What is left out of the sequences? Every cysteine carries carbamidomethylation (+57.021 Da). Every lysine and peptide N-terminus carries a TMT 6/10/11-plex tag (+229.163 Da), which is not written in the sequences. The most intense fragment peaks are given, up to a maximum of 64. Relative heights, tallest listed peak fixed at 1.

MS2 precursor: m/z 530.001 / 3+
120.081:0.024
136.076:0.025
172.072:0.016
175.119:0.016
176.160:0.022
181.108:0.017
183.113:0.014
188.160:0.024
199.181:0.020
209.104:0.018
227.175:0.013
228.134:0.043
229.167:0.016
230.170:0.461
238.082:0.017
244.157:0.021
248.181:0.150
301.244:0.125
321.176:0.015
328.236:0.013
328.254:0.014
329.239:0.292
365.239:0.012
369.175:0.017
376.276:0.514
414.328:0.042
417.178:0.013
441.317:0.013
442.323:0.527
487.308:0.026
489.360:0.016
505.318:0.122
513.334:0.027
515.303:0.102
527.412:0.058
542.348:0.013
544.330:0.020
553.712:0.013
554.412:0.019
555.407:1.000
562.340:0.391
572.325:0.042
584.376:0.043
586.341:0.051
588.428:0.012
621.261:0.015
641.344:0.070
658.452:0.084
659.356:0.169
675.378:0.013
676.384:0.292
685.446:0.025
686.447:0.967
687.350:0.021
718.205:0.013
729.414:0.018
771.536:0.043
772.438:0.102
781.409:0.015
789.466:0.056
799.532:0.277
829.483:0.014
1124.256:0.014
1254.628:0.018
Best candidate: VIIMILNGEK
Certainty: 99%
Monoisotopic mass: 1586.9835 Da | Matched intensity: 85% | Source protein: Coatomer subunit beta (COPB1, P53618) | Location: 45-54 | Protein's organism: Homo sapiens | Neutral mass: 1586.981 Da | Residues whose order the peaks leave open: none
Identified fragments: 172.072 -> internal NG; 199.181 -> internal II-CO; 227.175 -> internal II; 228.134 -> internal LN; 230.170 -> intact tag; 244.157 -> y2-H2O^2; 301.244 -> a1; 329.239 -> b1; 376.276 -> y1; 414.328 -> a2; 442.323 -> b2; 487.308 -> y2-H2O; 505.318 -> y2; 527.412 -> a3; 544.330 -> y3-H2O; 555.407 -> b3; 562.340 -> y3; 658.452 -> a4; 659.356 -> y4-NH3; 676.384 -> y4; 686.447 -> b4; 771.536 -> a5; 772.438 -> y5-NH3; 789.466 -> y5; 799.532 -> b5

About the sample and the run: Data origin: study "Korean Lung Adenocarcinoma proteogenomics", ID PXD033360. Material from Homo sapiens was analysed. Experimental condition: material: lung tissue; clinical group: never-smoker lung adenocarcinoma without EGFR or ALK alteration; extract: tryptic peptides, high-pH reversed-phase fraction, global proteome; fraction: 15. Proteolysis was carried out with trypsin. Which instrument and fragmentation? Q Exactive and HCD.